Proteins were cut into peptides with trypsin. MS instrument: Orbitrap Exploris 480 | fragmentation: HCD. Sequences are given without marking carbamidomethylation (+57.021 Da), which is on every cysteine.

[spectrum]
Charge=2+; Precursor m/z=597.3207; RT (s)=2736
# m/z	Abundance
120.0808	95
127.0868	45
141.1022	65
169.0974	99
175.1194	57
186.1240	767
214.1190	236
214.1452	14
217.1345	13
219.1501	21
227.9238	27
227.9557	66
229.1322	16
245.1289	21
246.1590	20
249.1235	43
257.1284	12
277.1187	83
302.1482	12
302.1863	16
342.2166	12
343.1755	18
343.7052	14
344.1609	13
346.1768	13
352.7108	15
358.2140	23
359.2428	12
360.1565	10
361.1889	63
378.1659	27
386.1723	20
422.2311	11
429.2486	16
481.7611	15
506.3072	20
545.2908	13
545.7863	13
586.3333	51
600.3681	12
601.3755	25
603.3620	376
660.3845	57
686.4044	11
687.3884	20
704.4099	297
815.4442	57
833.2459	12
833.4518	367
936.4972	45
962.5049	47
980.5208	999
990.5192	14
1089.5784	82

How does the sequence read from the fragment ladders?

The precursor at m/z 597.3207 with charge 2+ has a neutral mass of 1192.627 Da.

Reading the y ions from the C-terminus, with water plus a proton (19.018) as the start:
y1 175.1194: +156.1016 = R
y2 246.1590: +71.0396 = A
y3 359.2428: +113.0838 = L/I
y4 506.3072: +147.0644 = F
y5 603.3620: +97.0548 = P
y6 704.4099: +101.0479 = T
y7 833.4518: +129.0419 = E
y8 980.5208: +147.0690 = F
What is left from the last y ion to MH+: 213.11 = maybe G + R, or N + V; order not shown

Beginning at a proton (1.007), read the b ions from the N-terminus:
b2 214.1190: +213.1117 = maybe G + R, or N + V; order not shown
b3 361.1889: +147.0699 = F

Result: {213.1117}FETPFLAR, incomplete where a mass is shown. Each L may be isoleucine.

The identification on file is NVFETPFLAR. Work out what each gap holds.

213.1117: NV, 213.111 by calculation
Its calculated mass is 1192.624 Da, and the precursor gives 1192.627.

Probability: 99%
Peak labels: y8 at 980.5208 | a2 at 186.1240 | y5 at 603.3620 | y7 at 833.4518 | y6 at 704.4099 | b2 at 214.1190 | Imm-F at 120.0808 | int(FE) at 277.1187 | b3 at 361.1889 | y1 at 175.1194 | y7-H2O at 815.4442 | y5-NH3 at 586.3333 | y8-H2O at 962.5049 | int(FE-CO) at 249.1235 | int(FET) at 378.1659 | int(PFL) at 358.2140 | int(PF) at 245.1289 | y2 at 246.1590 | y6-NH3 at 687.3884 | y4 at 506.3072 | b3-H2O at 343.1755 | y2-NH3 at 229.1322 | int(PFLA) at 429.2486 | y5^2 at 302.1863 | y8-H2O^2 at 481.7611 | y6^2 at 352.7108 | y6-H2O^2 at 343.7052 | b3-NH3 at 344.1609 | int(TPF) at 346.1768 | int(PF-CO) at 217.1345 | y3-NH3 at 342.2166 | y3 at 359.2428 | y6-H2O at 686.4044 | int(FET-H2O) at 360.1565